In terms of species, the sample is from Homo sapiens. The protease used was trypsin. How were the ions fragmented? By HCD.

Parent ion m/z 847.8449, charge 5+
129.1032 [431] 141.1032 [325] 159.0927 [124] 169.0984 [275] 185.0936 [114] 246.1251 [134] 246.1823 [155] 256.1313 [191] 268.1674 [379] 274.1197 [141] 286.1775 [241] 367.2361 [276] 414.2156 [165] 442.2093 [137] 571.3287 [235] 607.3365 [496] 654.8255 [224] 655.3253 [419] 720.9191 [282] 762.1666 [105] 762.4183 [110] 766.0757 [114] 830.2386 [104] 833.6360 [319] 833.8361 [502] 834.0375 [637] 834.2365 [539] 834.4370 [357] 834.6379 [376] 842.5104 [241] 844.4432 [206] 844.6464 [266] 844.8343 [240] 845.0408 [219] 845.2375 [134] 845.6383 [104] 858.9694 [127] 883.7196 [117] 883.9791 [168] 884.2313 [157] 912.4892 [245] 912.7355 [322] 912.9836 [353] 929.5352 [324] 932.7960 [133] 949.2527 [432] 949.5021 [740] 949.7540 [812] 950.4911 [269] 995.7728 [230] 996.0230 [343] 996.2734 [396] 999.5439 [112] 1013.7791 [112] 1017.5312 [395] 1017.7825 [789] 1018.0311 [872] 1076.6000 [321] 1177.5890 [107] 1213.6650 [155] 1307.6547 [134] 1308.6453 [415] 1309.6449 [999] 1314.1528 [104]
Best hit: APSWFDTGLSEMRLEKDRFSVNLDVKHFSPEELKVK (fairly high)
PTMs: none
Calculated monoisotopic mass: 4234.1521 Da
Error: +8.5 ppm
Bond coverage: 10 of 35
Source protein: Alpha-crystallin B chain (CRYAB, P02511)
Protein's organism: Homo sapiens
Observed mass: 4234.188 Da
Residues the ladder does not order: F5-D24, V25-K26, P30-K34, V35-K36
Ion assignments:
834.0375,y35 5+ 2nd isotope
834.2365,y35 5+ 3rd isotope
833.8361,y35 5+ isotope
607.3365,y10 2+
129.1032,y1-H2O
141.1032,a2
929.5352,y8
1076.6000,y9
833.6360,y35 5+
720.9191,y12 2+
169.0984,b2
844.6464,precursor-NH3 5+ isotope
842.5104,y7
844.4432,precursor-NH3 5+
256.1313,b3
414.2156,a4
1213.6650,y10
246.1823,y2
442.2093,b4
159.0927,immonium W